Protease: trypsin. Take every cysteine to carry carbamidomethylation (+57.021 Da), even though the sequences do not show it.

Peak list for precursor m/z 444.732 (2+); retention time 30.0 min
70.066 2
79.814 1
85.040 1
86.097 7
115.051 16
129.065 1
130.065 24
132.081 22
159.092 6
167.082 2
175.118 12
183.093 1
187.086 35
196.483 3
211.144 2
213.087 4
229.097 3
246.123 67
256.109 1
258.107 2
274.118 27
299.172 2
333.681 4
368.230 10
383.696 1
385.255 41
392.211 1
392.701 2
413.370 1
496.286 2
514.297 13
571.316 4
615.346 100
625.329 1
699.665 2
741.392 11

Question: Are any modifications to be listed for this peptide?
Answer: No modifications to list.

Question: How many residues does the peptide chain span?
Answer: 7 residues in total.

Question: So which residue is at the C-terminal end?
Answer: R (arginine).

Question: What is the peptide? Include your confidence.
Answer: SWTEPLR (0.98)

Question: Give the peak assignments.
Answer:
- P immonium, 70.07
- L/I immonium, 86.10
- W immonium, 159.09
- y1, 175.12
- internal-PL, 211.14
- a2, 246.12
- b2-H2O, 256.11
- b2, 274.12
- y5-H2O²⁺, 299.17
- y3-NH3, 368.23
- y3, 385.26
- y6-H2O²⁺, 392.21
- y6-NH3²⁺, 392.70
- y4-H2O, 496.29
- y4, 514.30
- y5, 615.35

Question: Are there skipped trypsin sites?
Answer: No site was missed.

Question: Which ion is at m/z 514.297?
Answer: The signal at m/z 514.297 corresponds to y4, namely the last 4 residues (EPLR), charge 1+.